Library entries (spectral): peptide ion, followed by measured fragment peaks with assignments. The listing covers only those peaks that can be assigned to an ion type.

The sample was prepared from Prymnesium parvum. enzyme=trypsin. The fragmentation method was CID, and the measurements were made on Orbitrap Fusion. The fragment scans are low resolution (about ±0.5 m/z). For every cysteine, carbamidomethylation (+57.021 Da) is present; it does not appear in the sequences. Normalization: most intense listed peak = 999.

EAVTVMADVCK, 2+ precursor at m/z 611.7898
201.10  71 (b2), 282.25  53 (b3-H2O), 300.17  88 (b3), 307.17  92 (y2), 383.17  152 (b4-H2O), 401.16  78 (b4), 406.20  39 (y3), 462.18  49 (y8^2)
482.23  519 (b5-H2O), 500.21  212 (b5), 501.15  49 (b5 iso1), 511.77  80 (y9^2), 521.23  305 (y4), 522.22  90 (y4 iso1), 592.34  303 (y5), 593.21  72 (y5 iso1)
602.76  395 (p-H2O^2), 631.26  66 (b6), 684.33  105 (b7-H2O), 702.40  43 (b7), 723.31  999 (y6), 724.24  345 (y6 iso1), 822.40  181 (y7), 823.38  66 (y7 iso1)
898.43  47 (b9-H2O), 916.51  51 (b9), 923.49  325 (y8), 924.57  112 (y8 iso1)
Match probability: 99%

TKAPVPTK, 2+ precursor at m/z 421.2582
129.11  255 (y1-H2O), 147.17  92 (y1), 212.10  130 (b2-H2O), 230.19  643 (b2), 301.17  272 (b3), 327.20  72 (y3-H2O), 345.20  160 (y3), 412.27  999 (p-H2O^2)
497.31  129 (b5), 541.36  469 (y5), 542.38  227 (y5 iso1), 612.40  958 (y6), 613.40  426 (y6 iso1), 695.28  112 (b7)
Match probability: 95%